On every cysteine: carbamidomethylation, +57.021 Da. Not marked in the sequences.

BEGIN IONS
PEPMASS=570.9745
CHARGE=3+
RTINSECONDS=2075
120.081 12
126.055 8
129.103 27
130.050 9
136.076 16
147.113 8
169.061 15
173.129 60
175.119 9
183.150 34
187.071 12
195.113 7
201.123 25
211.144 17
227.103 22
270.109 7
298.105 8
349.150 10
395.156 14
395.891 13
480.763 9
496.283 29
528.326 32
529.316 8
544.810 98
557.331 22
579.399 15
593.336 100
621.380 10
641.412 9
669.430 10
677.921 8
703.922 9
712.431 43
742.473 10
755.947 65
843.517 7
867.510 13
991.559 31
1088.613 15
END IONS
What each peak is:
- 147.113: y1 +K
- 991.559: y8
- 496.283: y8^2
- 1088.613: y9 +P
- 544.810: y9^2
- 593.336: y10^2 +P
- 187.071: b2 +EG
- 129.103: y1-H2O
- 169.061: b2-H2O
- 298.105: b3-H2O
- 395.156: b4-H2O
- 136.076: imm Y
Best candidate: EGEPLPPPYSLREVK
Confidence: 0.90
PTMs: none
Elemental formula: C78H123N19O24
Theoretical neutral mass: 1709.8988 Da
Precursor mass error: +1.7 ppm
Explained intensity: 43%
Precursor neutral mass: 1709.902 Da
Order not shown by the fragments: E1-G2, E3-L5, P8-V14
Probably mixed in: LRPLVYTPELPGRAK/3 at m/z 570.67, with y5 528.326, b5 579.399, y6 641.412, y8 867.510

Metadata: Sample conditions: run type: standard. How were the ions fragmented? By HCD. Source: synthetic peptides.